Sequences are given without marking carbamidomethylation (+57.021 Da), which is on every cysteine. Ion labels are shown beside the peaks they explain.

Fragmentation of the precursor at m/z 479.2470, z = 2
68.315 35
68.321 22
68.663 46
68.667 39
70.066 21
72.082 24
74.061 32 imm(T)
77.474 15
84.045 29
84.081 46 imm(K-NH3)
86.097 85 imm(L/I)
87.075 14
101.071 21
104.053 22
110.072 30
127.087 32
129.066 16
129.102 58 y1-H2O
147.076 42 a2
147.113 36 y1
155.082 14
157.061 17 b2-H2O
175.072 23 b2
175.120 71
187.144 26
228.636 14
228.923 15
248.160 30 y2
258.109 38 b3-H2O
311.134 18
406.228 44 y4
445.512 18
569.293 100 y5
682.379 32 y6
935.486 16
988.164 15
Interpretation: SSTIYSATK, 99%
Modified residues: none
Molecular formula: C41H68N10O16
Explained intensity: 50%
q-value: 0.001
Observed mass: 956.479 Da
Order not shown by the fragments: S6-A7

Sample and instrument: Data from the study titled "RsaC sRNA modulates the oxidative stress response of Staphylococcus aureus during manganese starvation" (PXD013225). The sample under study is from Staphylococcus aureus. Sample details: material: cytoplasmic proteins; method: label-free nanoLC-MS/MS. Proteins were digested with trypsin.